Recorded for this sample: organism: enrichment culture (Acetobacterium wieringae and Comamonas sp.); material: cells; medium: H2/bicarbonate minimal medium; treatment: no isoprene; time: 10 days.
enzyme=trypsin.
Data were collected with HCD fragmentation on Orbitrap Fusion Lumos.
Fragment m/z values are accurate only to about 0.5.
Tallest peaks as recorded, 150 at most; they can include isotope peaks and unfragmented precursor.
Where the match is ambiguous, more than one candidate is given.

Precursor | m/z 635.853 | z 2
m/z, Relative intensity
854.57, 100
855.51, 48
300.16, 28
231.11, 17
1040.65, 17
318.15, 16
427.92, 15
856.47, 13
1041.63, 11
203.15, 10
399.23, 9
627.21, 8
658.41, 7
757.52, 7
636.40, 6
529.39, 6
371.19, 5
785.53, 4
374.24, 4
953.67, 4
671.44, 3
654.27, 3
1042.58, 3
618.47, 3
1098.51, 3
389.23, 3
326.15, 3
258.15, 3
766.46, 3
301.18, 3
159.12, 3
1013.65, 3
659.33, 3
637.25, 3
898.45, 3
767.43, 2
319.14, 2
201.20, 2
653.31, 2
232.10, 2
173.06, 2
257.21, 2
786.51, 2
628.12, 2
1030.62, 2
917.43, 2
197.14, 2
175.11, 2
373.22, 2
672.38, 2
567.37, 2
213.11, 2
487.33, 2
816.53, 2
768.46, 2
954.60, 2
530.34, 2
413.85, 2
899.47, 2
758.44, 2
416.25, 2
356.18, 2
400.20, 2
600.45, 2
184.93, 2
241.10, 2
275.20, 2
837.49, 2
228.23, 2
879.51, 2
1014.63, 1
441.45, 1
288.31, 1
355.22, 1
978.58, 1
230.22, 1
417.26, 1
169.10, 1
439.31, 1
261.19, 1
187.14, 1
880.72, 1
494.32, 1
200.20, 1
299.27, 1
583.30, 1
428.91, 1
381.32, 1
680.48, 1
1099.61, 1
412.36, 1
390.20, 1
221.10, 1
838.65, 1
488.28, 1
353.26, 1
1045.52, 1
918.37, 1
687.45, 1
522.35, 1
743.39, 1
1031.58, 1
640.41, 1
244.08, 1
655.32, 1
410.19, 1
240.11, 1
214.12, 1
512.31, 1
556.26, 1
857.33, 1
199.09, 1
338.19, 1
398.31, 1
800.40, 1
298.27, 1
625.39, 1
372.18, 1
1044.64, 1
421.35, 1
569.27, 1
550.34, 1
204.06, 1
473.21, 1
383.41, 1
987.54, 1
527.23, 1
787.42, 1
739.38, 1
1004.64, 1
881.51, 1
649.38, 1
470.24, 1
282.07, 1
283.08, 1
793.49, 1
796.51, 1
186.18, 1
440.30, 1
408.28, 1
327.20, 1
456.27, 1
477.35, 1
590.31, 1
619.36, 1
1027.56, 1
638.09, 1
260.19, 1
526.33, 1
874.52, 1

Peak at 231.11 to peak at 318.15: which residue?
Measured gap 87.04 versus residue mass 87.03: a match to serine (S).

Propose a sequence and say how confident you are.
{"TESVPVEIQIR": 0.99}

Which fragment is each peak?
854.57 y7, 300.16 b3-H2O, 231.11 b2, 1040.65 y9, 318.15 b3, 427.92 y7 2+, 1041.63 y9 13C, 203.15 a2, 399.23 b4-H2O or y3-NH3, 627.21 p-H2O 2+, 658.41 y5, 757.52 y6, 529.39 y4, 953.67 y8, 389.23 a4, 659.33 y5 13C, 954.60 y8 13C, 530.34 y4 13C, 758.44 y6 13C

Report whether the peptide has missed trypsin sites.
It has none.

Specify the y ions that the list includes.
y4, y5, y6, y7, y8 and y9.